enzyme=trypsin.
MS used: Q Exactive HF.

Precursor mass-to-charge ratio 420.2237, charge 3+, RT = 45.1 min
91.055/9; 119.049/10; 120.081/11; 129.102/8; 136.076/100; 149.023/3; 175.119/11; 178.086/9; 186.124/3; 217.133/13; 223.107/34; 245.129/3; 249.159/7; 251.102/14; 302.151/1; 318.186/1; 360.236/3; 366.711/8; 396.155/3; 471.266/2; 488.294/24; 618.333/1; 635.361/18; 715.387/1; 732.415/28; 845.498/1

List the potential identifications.
YSYIPFGAGKR (confident)

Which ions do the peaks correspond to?
120.081 imm(F); 136.076 imm(Y); 175.119 y1; 186.124 internal-GK; 217.133 internal-PF-CO; 223.107 a2; 245.129 internal-PF; 251.102 b2; 302.151 internal-PFG; 318.186 y6^2; 360.236 y3; 366.711 y7^2; 396.155 b3-H2O; 471.266 y5-NH3; 488.294 y5; 618.333 y6-NH3; 635.361 y6; 715.387 y7-NH3; 732.415 y7; 845.498 y8

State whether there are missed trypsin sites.
Missed sites: 1, after K10.

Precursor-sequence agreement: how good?
Against the calculated m/z of 420.2241, the error is -1.1 ppm.

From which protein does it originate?
Cytochrome P450 (SAMN04488557_2831, A0A1I7NQ83, Hyphomicrobium facile), residues 388 to 398.

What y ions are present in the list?
y1, y3, y5, y6, y7 and y8.